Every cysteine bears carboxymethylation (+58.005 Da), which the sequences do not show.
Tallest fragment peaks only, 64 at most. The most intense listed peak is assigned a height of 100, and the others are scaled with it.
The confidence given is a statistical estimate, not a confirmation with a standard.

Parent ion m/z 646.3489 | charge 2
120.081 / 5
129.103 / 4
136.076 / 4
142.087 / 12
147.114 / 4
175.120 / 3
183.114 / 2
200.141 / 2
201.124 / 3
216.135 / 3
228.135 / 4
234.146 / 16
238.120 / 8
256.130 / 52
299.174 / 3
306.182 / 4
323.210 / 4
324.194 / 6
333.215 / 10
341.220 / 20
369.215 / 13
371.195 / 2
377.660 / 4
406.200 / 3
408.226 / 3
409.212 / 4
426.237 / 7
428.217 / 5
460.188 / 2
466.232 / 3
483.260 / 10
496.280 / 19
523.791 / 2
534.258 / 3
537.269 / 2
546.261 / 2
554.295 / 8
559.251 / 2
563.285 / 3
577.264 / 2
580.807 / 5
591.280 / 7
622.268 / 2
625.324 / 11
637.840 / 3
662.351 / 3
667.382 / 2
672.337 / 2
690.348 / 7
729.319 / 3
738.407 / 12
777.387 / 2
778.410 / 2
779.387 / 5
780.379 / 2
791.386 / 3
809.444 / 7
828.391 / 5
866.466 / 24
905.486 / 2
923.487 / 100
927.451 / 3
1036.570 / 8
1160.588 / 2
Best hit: [Formyl]-INIGGALEYVSK 80%
Interpreted peaks:
y9	923.487
b2	256.130
y8	866.466
a3	341.220
y4	496.280
y2	234.146
b3	369.215
b1	142.087
y6	738.407
y5	625.324
y3	333.215
b5	483.260
b2-H2O	238.120
y10	1036.570
b6	554.295
b4	426.237
y7	809.444
a2	228.135
y1	147.114
Imm-Y	136.076
b4-NH3	409.212
y1-H2O	129.103
precursor-NH3²⁺	637.840
b5-NH3	466.232
int(IGGA)	299.174
b4-H2O	408.226
int(LEY)	406.200
y2-H2O	216.135
b7	667.382
b8-H2O	778.410
y9-H2O	905.486
b6-NH3	537.269
int(GALE)	371.195

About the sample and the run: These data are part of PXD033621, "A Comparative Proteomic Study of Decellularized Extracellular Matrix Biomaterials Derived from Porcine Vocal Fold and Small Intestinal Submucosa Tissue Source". Taxonomy: Sus scrofa. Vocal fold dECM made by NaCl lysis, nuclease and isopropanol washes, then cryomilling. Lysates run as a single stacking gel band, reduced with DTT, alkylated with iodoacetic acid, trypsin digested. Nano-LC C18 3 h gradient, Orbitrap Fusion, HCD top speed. Recorded for this sample: material: vocal fold; treatment: decellularized. The peptides come from proteins digested with trypsin. Acquisition instrument: Orbitrap Fusion.